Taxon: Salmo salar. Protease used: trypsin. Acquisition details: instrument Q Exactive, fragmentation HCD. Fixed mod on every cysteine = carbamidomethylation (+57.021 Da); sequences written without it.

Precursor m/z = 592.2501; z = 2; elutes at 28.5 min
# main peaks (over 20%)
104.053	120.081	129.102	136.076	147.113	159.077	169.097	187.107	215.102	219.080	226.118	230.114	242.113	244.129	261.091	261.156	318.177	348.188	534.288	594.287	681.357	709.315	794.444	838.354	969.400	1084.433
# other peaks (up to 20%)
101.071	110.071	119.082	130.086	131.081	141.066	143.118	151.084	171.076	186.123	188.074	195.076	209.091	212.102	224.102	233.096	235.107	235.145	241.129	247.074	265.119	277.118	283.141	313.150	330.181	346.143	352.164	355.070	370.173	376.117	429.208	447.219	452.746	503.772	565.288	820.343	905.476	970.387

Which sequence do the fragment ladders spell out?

The precursor at m/z 592.2501 with charge 2+ has a neutral mass of 1182.486 Da.

Reading the y ions from the C-terminus, with water plus a proton (19.018) as the start:
y1 147.113: +128.095 = K
y2 261.156: +114.043 = N
y3 318.177: +57.021 = G
y4 447.219: +129.042 = E
y5 594.287: +147.068 = F
y6 709.315: +115.028 = D
y7 838.354: +129.039 = E
y8 969.400: +131.046 = M
y9 1084.433: +115.033 = D
Step from the final y ion to the whole peptide (MH+): 99.06 = V

b series from the N-terminal end, starting value H+ (1.007):
b2 215.102: +214.095 = possibly D + V
b3 346.143: +131.041 = M

The assignment is VDMEDFEGNK, and calculation gives its mass as 1182.486 Da.

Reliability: almost certain
Peaks accounted for:
immonium M	104.053
immonium F	120.081
y1-18	129.102
y1-17	130.086
y1	147.113
a2	187.107
b2	215.102
int DM-28	219.080
int ME-28	233.096
y2-17	244.129
int DM	247.074
int ME	261.091
y2	261.156
int FE	277.118
y3	318.177
b3	346.143
int DME	376.117
y4-18	429.208
y4	447.219
y5	594.287
y6	709.315
y7-18	820.343
y7	838.354
y8	969.400
y9	1084.433